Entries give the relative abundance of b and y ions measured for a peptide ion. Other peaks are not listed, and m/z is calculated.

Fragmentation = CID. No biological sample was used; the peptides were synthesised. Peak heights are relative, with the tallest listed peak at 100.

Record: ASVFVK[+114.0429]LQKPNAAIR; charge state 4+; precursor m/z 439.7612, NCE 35
159.0764	3	b2
258.1448	1	b3
288.2030	2	y2
321.1901	2	y6++
359.2401	4	y3
373.7134	3	b6++
385.2376	7	y7++
405.2133	3	b4
418.2543	40	y10+++
430.2773	2	y4
449.2669	14	y8++
451.2771	19	y11+++
494.2847	2	b8++
500.2999	60	y12+++
504.2816	4	b5
505.8089	37	y9++
527.9752	6	b14+++
533.3228	100	y13+++
544.3202	1	y5
562.3334	24	y14+++
626.8779	7	y10++
641.3729	8	y6
676.4120	5	y11++
746.4196	1	b6
749.9463	1	y12++

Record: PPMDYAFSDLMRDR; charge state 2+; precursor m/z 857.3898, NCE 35
326.1533	3	b3
441.1802	44	b4
604.2435	6	b5
637.3033	100	y10++
675.2807	6	b6
690.3716	42	y5
694.8168	6	y11++
760.3370	22	y12++
770.3340	19	b13++
805.3985	8	y6
808.8634	47	y13++
822.3491	8	b7
892.4305	6	y7
909.3811	6	b8
1024.4081	78	b9
1110.5360	3	y9
1273.5994	22	y10
1424.6337	6	b12
1539.6606	72	b13

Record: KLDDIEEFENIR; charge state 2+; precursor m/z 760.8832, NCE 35
242.1863	3	b2
288.2030	3	y2
357.2133	16	b3
402.2459	14	y3
468.7247	1	y7++
472.2402	21	b4
531.2885	14	y4
585.3243	15	b5
678.3569	42	y5
696.8357	5	y11++
714.3668	13	b6
807.3995	51	y6
843.4094	12	b7
936.4421	100	y7
990.4778	6	b8
1049.5262	72	y8
1119.5204	10	b9
1164.5531	41	y9
1233.5634	4	b10
1279.5801	61	y10
1346.6475	5	b11
1392.6642	36	y11

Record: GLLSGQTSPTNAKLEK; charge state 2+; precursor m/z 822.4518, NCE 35
276.1554	3	y2
284.1969	3	b3
371.2289	7	b4
389.2395	10	y3
428.2504	3	b5
450.7611	2	y8++
494.2771	2	y9++
517.3344	11	y4
544.8010	2	y10++
556.3090	5	b6
588.3715	7	y5
608.8303	3	y11++
628.3357	5	b13++
637.3409	18	y12++
657.3566	10	b7
680.8570	63	y13++
684.8777	2	b14++
702.4145	7	y6
737.3990	56	y14++
744.3887	10	b8
749.3990	6	b15++
793.9410	5	y15++
803.4622	5	y7
841.4414	2	b9
900.5149	100	y8
942.4891	4	b10
987.5469	80	y9
1056.5320	3	b11
1088.5946	76	y10
1127.5691	8	b12
1216.6532	10	y11
1255.6641	12	b13
1273.6747	30	y12
1360.7067	22	y13
1368.7482	15	b14
1473.7908	2	y14
1497.7908	16	b15

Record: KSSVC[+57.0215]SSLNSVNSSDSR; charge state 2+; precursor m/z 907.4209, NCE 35
262.1510	29	y2
377.1779	8	y3
402.2347	8	b4
426.1963	4	y8++
464.2100	13	y4
539.7598	6	y10++
551.2420	31	y5
562.2654	8	b5
626.7918	4	y12++
632.3035	10	b12++
649.2974	15	b6
665.2849	100	y6
675.8195	6	b13++
719.3356	4	b14++
736.3294	13	b7
756.3414	6	y14++
764.3533	29	y7
776.8490	8	b15++
799.8574	4	y15++
820.3651	2	b16++
843.3734	62	y16++
849.4135	33	b8
851.3854	85	y8
963.4564	19	b9
965.4283	96	y9
1050.4884	6	b10
1078.5123	33	y10
1149.5569	27	b11
1165.5443	37	y11
1252.5764	58	y12
1263.5997	12	b12
1350.6318	4	b13
1412.6071	52	y13
1437.6638	2	b14
1511.6754	10	y14
1552.6908	60	b15
1598.7075	13	y15
1639.7228	6	b16
1685.7395	25	y16

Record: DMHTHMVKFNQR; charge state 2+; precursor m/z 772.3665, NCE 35
303.1775	2	y2
384.1336	10	b3
417.2205	8	y3
485.1813	11	b4
530.2795	4	y8++
564.2889	27	y4
580.8033	12	y9++
622.2402	10	b5
649.3328	35	y10++
685.3106	2	b11++
692.3839	37	y5
714.8530	100	y11++
753.2807	17	b6
791.4523	35	y6
852.3491	21	b7
922.4927	41	y7
980.4441	6	b8
1059.5516	54	y8
1127.5125	1	b9
1160.5994	29	y9
1241.5554	2	b10
1369.6140	3	b11

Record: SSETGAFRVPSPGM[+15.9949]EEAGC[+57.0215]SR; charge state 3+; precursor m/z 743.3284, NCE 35
262.1510	1	y2
304.1139	2	b3
405.1616	7	b4
418.6985	2	b8++
422.1816	3	y3
462.1831	3	b5
468.2327	3	b9++
478.1840	3	y8++
479.2031	13	y4
516.7591	4	b10++
533.2202	7	b6
550.2402	16	y5
555.2211	51	y10++
560.2751	9	b11++
598.7372	1	y11++
608.8015	3	b12++
637.3122	2	b13++
647.2635	100	y12++
679.2828	17	y6
680.2886	8	b7
696.7977	24	y13++
710.8299	14	b14++
774.8483	42	y14++
808.3254	12	y7
836.3897	15	b8
839.8725	9	b16++
848.3825	79	y15++
875.3911	8	b17++
883.9011	34	y16++
903.9018	7	b18++
912.4118	93	y17++
935.4581	54	b9
955.3608	8	y8
962.9357	72	y18++
983.9171	2	b19++
1012.3823	7	y9
1027.4331	16	b20++
1032.5109	2	b10
1109.4351	10	y10
1119.5430	30	b11
1196.4670	4	y11
1293.5198	5	y12

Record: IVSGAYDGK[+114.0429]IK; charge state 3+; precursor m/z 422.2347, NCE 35
147.1128	1	y1
213.1598	12	b2
260.1969	3	y2
280.1818	2	y4++
300.1918	1	b3
337.6952	4	y5++
428.2504	2	b5
454.7455	2	y7++
483.2562	2	y8++
502.3347	1	y3
526.7722	100	y9++
559.3562	6	y4
576.3064	9	y10++
591.3137	1	b6
674.3832	4	y5
837.4465	1	y6

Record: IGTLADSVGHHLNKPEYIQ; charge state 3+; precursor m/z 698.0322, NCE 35
260.1605	2	y2
272.1605	4	b3
385.2445	2	b4
456.2816	2	b5
544.7778	3	b11++
552.2664	2	y4
571.3086	9	b6
601.3198	12	b12++
639.8331	6	y10++
649.3192	22	y5
658.3406	3	b7
668.3439	17	y11++
717.8781	7	y12++
722.3888	2	b14++
757.4091	1	b8
761.3940	24	y13++
770.9152	4	b15++
777.4141	4	y6
818.9075	53	y14++
835.4365	5	b16++
854.4261	100	y15++
891.4570	7	y7
910.9681	42	y16++
916.9681	18	b17++
951.4894	3	b10
961.4919	18	y17++
973.5101	96	b18++
990.0027	41	y18++
1004.5411	5	y8

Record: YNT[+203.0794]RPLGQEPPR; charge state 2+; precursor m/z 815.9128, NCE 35
369.2245	51	y3
498.2671	2	y4
525.2961	2	y9++
626.3256	3	y5
677.3597	4	y10++
680.3306	2	b10++
683.3471	4	y6
738.3417	5	b4
893.4839	30	y8
948.4785	2	b6
1005.5000	1	b7
1049.5851	1	y9
1133.5586	7	b8
1262.6012	100	b9